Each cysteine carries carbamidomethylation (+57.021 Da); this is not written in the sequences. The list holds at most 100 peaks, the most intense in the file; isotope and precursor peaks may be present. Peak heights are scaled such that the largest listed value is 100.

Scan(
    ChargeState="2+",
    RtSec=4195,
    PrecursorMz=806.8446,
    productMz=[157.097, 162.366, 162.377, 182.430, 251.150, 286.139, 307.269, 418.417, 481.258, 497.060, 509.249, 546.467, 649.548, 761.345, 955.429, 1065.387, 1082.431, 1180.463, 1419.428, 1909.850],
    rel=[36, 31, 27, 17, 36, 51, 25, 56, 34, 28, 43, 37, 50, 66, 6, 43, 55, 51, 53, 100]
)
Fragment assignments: {"761.345": "y6+", "286.139": "b3+", "1180.463": "y9+", "157.097": "b2+"}
Candidate: GVEFVCCPMEEQK - 0.90
Modified residues: only the fixed ones
Theoretical neutral mass: 1611.6731 Da
Mass error: +0.9 ppm
Intensity explained: 24%
Measured neutral mass: 1611.675 Da
Order not shown by the fragments: G1-V2, V5-C7, P8-K13

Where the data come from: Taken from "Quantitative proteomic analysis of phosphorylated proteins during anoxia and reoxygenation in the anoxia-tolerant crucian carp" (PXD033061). The origin of the sample is Carassius carassius. The study asks how protein phosphorylation in the brain and liver of the anoxia-tolerant crucian carp changes during anoxia and reoxygenation. Fish were kept 5 days in normoxia, 5 days in anoxia, or 5 days in anoxia followed by 1 day of reoxygenation, and phosphopeptides were quantified label-free. This deposit holds only brain runs. The sample: material: brain; extract: phosphopeptides (TiO2 enrichment). For digestion, trypsin was used. The instrument in this experiment was Q Exactive.